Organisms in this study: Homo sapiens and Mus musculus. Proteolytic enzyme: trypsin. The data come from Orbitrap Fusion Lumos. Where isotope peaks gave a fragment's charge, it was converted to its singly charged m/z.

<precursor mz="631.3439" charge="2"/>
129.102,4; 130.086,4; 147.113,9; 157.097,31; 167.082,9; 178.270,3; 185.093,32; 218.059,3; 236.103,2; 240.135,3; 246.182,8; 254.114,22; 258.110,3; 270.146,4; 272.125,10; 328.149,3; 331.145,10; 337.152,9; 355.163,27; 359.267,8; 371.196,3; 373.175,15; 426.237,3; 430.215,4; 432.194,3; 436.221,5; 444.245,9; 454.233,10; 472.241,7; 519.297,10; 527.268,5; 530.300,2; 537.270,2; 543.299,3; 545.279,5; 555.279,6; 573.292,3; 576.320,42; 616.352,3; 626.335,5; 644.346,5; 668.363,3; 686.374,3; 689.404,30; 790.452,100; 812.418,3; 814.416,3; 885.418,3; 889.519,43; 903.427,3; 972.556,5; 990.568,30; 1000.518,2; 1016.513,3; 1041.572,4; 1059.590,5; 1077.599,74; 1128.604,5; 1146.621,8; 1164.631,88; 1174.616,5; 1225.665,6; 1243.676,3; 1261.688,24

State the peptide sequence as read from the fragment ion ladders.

The precursor sits at m/z 631.3439 with charge 2+, so the neutral mass is 1260.673 Da.

y ions in order from the C-terminus, measured from water plus a proton (19.018):
y1 147.113: +128.095 = K
y2 246.182: +99.069 = V
y3 359.267: +113.085 = L/I
y4 519.297: +160.030 = C(+57.02)
y5 576.320: +57.023 = G
y6 689.404: +113.084 = L/I
y7 790.452: +101.048 = T
y8 889.519: +99.067 = V
y9 990.568: +101.049 = T
y10 1077.599: +87.031 = S
y11 1164.631: +87.032 = S
Spacing between the final y ion and MH+: 97.05 = P

For the b series, read from the N-terminus and start from a proton (1.007):
b2 185.093: +184.086 = a gap (could be P + S, in either order)
b3 272.125: +87.032 = S
b4 373.175: +101.050 = T
b5 472.241: +99.066 = V
b6 573.292: +101.051 = T
b7 686.374: +113.082 = L/I
b9 903.427: +217.053 = a gap (could be C(+57.02) + G, in either order)
b10 1016.513: +113.086 = L/I
Delta mass, final b ion to full peptide (MH+ minus water): 227.16 = a gap (could be A + R, or K + V, in either order)

Calculated mass 1260.675 Da; matched peptide PSSTVTLGC(cam)LVK. The ladders do not distinguish L from I.

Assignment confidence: 99%
Identified fragments:
129.102 y1-H2O
130.086 y1-NH3
147.113 y1
157.097 a2
167.082 b2-H2O
185.093 b2
218.059 int GC(cam)
246.182 y2
254.114 b3-H2O
272.125 b3
331.145 int LGC(cam)
355.163 b4-H2O
359.267 y3
373.175 b4
430.215 int GC(cam)LV
432.194 int TLGC(cam)
444.245 a5
454.233 b5-H2O
472.241 b5
519.297 y4
530.300 y10-H2O^2+
555.279 b6-H2O
573.292 b6
576.320 y5
668.363 b7-H2O
686.374 b7
689.404 y6
790.452 y7
885.418 b9-H2O
889.519 y8
903.427 b9
972.556 y9-H2O
990.568 y9
1016.513 b10
1059.590 y10-H2O
1077.599 y10
1146.621 y11-H2O
1164.631 y11
1261.688 precursor